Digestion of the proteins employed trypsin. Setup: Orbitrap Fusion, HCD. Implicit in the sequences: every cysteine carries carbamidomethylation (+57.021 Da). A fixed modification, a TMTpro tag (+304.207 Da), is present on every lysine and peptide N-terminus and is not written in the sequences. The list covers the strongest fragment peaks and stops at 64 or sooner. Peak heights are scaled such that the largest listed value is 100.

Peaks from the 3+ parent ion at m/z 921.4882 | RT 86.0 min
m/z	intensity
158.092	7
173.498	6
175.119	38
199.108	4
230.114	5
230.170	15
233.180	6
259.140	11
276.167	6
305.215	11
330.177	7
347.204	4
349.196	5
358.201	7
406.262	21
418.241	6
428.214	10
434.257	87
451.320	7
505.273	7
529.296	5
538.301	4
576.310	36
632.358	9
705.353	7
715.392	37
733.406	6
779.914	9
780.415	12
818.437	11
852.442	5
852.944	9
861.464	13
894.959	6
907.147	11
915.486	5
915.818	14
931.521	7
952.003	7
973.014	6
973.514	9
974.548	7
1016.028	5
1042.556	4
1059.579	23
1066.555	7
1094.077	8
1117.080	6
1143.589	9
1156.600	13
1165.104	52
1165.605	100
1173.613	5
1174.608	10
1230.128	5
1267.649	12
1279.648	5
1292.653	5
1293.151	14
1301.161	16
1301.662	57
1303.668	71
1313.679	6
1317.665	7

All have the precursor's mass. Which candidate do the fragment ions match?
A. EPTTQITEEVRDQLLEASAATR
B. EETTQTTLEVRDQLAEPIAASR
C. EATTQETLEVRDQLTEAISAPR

Choice A, EPTTQITEEVRDQLLEASAATR.

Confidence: 99%
Fragment assignments: 175.119 = y1 | 276.167 = y2 | 347.204 = y3 | 418.241 = y4 | 505.273 = y5 | 576.310 = y6 | 705.353 = y7 | 818.437 = y8 | 931.521 = y9 | 1059.579 = y10 | 1174.608 = y11 | 715.392 = y13^2 | 779.914 = y14^2 | 894.959 = y16^2 | 1165.104 = y21^2 | 434.257 = b1 | 632.358 = b3 | 733.406 = b4 | 861.464 = b5 | 974.548 = b6 | 852.442 = b12^2 | 973.014 = b14^2 | 1094.077 = b16^2 | 158.092 = y1-17 | 259.140 = y2-17 | 330.177 = y3-17 | 1042.556 = y10-17 | 1156.600 = y11-18 | 1313.679 = y12-17 | 406.262 = a1 | 915.486 = parent-18^3 | 915.818 = parent-17^3 | 199.108 = int PT | 230.114 = int TQ | 428.214 = int PTTQ | 305.215 = cleaved tag | 780.415 = y14^2+i | 852.944 = b12^2+i | 973.514 = b14^2+i | 1165.605 = y21^2+i